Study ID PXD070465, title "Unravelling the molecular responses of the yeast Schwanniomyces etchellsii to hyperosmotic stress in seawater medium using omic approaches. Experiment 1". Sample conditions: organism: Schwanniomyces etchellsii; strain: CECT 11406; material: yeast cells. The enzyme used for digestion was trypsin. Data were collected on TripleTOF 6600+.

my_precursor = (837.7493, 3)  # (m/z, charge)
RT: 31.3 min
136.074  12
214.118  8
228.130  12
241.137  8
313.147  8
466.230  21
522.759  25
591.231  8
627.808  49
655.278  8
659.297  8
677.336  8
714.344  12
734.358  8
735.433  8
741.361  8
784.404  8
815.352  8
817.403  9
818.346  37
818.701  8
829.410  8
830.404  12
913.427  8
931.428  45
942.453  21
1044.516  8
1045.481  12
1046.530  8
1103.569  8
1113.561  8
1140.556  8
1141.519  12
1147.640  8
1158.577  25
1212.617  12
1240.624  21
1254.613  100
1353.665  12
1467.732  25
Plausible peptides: {"C[+57.0215]PFDAINIINVPTNLDAETTHR": 0.90}
Mods: carbamidomethylation on C1; Monoisotopic mass: 2510.2224 Da; Precursor error: +1.5 ppm; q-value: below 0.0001; Precursor neutral mass: 2510.226 Da
Peak assignments: int. NV (214.118); int. PTN (313.147); b5 (591.231); y11^2+ (627.808); y12^2+ (677.336); y6 (714.344); y13^2+ (734.358); y21^3+ (784.404); b7 (818.346); b8-H2O (913.427); b8 (931.428); y8 (942.453); b9 (1044.516); b10-H2O (1140.556); b10-NH3 (1141.519); b10 (1158.577); b11-NH3 (1240.624); y11 (1254.613); y12 (1353.665); y13 (1467.732)